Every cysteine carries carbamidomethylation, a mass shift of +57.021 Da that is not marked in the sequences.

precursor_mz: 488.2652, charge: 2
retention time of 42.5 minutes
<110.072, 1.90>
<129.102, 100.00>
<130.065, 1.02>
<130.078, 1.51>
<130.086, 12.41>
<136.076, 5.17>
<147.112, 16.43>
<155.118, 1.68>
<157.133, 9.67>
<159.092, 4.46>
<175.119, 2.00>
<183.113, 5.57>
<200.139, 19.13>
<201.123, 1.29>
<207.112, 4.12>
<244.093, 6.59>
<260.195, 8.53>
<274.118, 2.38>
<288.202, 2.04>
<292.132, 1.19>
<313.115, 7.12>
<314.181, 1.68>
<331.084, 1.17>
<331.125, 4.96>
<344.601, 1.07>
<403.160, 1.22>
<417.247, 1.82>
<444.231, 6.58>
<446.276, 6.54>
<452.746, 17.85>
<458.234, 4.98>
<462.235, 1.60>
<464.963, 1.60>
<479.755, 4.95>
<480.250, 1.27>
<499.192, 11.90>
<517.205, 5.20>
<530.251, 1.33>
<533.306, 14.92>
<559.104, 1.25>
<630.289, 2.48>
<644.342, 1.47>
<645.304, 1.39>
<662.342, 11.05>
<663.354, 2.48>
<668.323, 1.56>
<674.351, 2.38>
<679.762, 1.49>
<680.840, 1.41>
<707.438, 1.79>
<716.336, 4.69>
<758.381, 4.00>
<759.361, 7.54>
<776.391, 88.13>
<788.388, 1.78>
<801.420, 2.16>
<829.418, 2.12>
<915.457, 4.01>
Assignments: y1 = 147.112, y2 = 260.195, y3 = 446.276, y4 = 533.306, y5 = 662.342, y6 = 776.391, y7++ = 452.746, b2 = 200.139, b3 = 314.181, b5 = 530.251, b6 = 716.336, b7 = 829.418, y1-H2O = 129.102, y1-NH3 = 130.086, y5-H2O = 644.342, y6-H2O = 758.381, y6-NH3 = 759.361, y7-NH3++ = 444.231, b2-NH3 = 183.113, a7 = 801.420, precursor-NH3++ = 479.755, int(NE) = 244.093, int(SW) = 274.118, int(NES-H2O) = 313.115, int(NES) = 331.125, int(ESW) = 403.160, int(NESW) = 517.205, imm(W) = 159.092
Proposed sequence: AKNESWIK
How sure: 99%
Other contenders: none found
Modified residues: none
Precursor mass error: -2.7 ppm
Matched intensity: 82%
Bond coverage: 7 of 7
Protein: Uncharacterized protein C10orf62 (C10orf62, Q5T681)
Species: Homo sapiens

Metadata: The origin of the sample is Homo sapiens. Protein cleavage by trypsin. The method of fragmentation was HCD.